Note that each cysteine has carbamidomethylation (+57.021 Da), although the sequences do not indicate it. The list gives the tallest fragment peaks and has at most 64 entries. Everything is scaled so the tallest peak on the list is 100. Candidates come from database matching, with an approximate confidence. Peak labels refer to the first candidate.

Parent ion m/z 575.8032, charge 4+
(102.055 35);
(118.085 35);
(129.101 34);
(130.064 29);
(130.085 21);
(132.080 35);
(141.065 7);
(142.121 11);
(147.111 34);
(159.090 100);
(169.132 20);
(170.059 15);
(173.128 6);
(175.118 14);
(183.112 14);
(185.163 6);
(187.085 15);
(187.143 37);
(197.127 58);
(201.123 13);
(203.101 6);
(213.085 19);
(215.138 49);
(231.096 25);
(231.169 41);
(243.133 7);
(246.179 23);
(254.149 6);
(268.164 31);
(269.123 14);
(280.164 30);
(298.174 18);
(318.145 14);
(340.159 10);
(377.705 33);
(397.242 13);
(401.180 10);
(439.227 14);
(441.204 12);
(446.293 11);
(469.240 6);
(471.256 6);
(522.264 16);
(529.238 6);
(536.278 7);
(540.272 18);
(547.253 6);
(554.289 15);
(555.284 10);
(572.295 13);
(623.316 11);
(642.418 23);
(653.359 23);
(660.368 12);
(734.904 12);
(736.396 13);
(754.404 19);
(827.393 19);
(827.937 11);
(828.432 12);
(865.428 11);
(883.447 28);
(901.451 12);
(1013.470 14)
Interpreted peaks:
* 147.111 = y1+
* 246.179 = y2+
* 173.128 = y3++
* 446.293 = y4+
* 642.418 = y6+
* 734.904 = y13++
* 827.937 = y14++
* 318.145 = b3+
* 547.253 = b5+
* 129.101 = y1-H2O+
* 130.085 = y1-NH3+
* 215.138 = y4-NH3++
* 254.149 = b3-CH4SO+
* 401.180 = b4-H2O+
* 529.238 = b5-H2O+
* 280.164 = int(PVT-H2O)
* 298.174 = int(PVT)
* 397.242 = int(VPVT)
* 102.055 = E immonium
* 159.090 = W immonium
* 828.432 = y14++ 13C
Proposed sequence: LGM[Oxidation]TQVWDENNRVVPVTVVK 90%
Modifications: oxidation on M3; Molecular formula: C101H166N28O31S; Theoretical neutral mass: 2299.1995 Da; Error: -6.8 ppm; Intensity explained: 38%; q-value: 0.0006; Protein: Large ribosomal subunit protein uL3 (rplC, Q9L0E0); Position in protein: 13-32; Taxon: Streptomyces coelicolor; Residues the ladder does not order: L1-M3, T4-Q5, D8-V14, P15-V16

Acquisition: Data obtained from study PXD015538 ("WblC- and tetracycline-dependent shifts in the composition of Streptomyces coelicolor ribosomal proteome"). This one is from Streptomyces coelicolor A3(2). Enzymatic digestion was performed using trypsin. The mass spectrometer used was Q Exactive, with HCD as the fragmentation method.